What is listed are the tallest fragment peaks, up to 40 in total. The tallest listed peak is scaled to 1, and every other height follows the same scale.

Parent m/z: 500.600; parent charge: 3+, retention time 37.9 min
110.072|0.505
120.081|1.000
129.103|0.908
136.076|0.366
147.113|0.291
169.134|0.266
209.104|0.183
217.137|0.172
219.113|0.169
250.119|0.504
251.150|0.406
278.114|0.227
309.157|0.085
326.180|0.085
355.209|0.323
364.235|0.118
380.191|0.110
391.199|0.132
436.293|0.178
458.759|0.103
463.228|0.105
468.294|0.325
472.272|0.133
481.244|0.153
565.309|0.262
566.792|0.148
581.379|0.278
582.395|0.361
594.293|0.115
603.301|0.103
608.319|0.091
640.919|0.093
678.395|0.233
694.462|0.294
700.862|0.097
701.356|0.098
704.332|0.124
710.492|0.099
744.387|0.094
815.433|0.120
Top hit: VWDQVKASNPDLK
Confidence in the match: probable
Lower-ranked matches: none found
Modified residues: none | Molecular formula: C67H106N18O21 | Calculated mass: 1498.7780 Da | Matched intensity: 16% | Bonds covered: 4 of 12 | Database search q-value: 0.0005 | Protein match: SWI/SNF-related matrix-associated actin-dependent regulator of chromatin subfamily E member 1 (Smarce1, O54941) | Location: 80-92 | Neutral mass: 1498.778 Da
Explained peaks: 129.103 -> y1-H2O, 147.113 -> y1, 472.272 -> y4, 700.862 -> y12²⁺, 744.387 -> y7
Probable second peptide in the scan: LHETVDATSETHIYQVR (4+, m/z 500.50): 251.150 -> b2, 380.191 -> b3, 481.244 -> b4, 565.309 -> y4, 678.395 -> y5

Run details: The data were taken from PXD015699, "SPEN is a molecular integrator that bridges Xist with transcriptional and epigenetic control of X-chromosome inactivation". Organism(s): Mus musculus. Sample conditions: material: nuclear extract; extract: GFP-trap immunoprecipitate. Proteins were digested with trypsin. Precursors were fragmented using HCD; instrument: Q Exactive HF-X.